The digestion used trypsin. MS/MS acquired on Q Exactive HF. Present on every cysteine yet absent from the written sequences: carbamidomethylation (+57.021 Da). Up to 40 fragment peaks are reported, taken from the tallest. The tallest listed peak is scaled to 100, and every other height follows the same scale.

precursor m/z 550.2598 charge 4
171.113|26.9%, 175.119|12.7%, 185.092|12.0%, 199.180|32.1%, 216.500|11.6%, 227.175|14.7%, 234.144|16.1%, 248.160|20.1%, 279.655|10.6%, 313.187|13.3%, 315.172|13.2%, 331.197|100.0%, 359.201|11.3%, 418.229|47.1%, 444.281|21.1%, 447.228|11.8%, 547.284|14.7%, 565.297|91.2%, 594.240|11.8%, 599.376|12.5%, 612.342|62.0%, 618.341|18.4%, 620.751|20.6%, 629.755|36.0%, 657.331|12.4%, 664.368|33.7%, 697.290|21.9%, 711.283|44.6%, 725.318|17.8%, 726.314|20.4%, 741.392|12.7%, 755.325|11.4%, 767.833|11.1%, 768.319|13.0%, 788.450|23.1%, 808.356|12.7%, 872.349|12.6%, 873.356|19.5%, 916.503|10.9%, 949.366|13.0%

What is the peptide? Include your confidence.
SEEHEEAHHTAYLVFSPSK (99%)

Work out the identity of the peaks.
{"234.144": "y2", "331.197": "y3", "418.229": "y4", "565.297": "y5", "664.368": "y6", "949.366": "b8", "594.240": "b10 2+", "629.755": "b11 2+", "711.283": "b12 2+", "767.833": "b13 2+", "313.187": "y3-H2O", "547.284": "y5-H2O", "620.751": "b11-H2O 2+", "808.356": "b14-H2O 2+", "185.092": "int(SP)"}

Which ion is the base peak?
m/z 331.197, ion y3, the last 3 residues (PSK), charge 1+.

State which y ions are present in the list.
y2, y3, y4, y5 and y6.

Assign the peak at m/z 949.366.
m/z 949.366, ion b8, the first 8 residues (SEEHEEAH), charge 1+.